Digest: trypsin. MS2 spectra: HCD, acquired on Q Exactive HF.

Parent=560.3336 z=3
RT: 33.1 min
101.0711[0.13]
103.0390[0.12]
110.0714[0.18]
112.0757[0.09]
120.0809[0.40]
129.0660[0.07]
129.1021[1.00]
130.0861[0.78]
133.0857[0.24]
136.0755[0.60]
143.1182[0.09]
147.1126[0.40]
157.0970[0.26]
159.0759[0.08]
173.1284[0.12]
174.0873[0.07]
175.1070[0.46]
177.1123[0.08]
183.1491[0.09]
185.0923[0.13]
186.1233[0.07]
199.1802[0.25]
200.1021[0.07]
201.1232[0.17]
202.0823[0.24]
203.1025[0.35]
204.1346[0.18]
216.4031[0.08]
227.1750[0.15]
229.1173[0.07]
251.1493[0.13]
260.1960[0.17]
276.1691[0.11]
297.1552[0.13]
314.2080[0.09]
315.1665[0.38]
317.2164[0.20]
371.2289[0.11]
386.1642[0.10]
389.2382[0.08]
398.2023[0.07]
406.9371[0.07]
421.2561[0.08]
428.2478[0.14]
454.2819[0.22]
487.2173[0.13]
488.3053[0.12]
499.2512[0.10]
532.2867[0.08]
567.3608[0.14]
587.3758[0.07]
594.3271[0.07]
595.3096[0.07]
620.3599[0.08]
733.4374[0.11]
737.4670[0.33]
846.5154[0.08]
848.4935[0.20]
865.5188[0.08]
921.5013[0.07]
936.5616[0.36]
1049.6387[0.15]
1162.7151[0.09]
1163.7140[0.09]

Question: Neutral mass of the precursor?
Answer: That works out to 1677.979 Da: (m/z − 1.00728) × 3.

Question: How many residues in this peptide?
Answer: Peptide length = 16 residues.

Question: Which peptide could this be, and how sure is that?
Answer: TTNSIIIAQGLLHLGK
Reliability: confident

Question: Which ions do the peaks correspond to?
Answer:
101.0711  imm. Q
110.0714  imm. H
129.1021  y1-18
130.0861  y1-17
147.1126  y1
175.1070  a2
185.0923  b2-18
186.1233  y2-18
203.1025  b2
204.1346  y2
297.1552  NSI-18 internal
314.2080  SII internal
315.1665  NSI internal
317.2164  y3
386.1642  b4-18
421.2561  GLLH internal
428.2478  NSII internal
454.2819  y4
499.2512  b5-18
567.3608  y5
737.4670  y7
848.4935  y8-17
865.5188  y8
936.5616  y9
1049.6387  y10
1162.7151  y11
1163.7140  y11 iso1

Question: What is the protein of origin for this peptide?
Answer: RPN1 N-terminal domain-containing protein (H312_03248, A0A059EWV9), residues 672 to 687.

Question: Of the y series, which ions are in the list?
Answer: y1, y2, y3, y4, y5, y7, y8, y9, y10 and y11.

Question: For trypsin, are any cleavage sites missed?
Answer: No, none.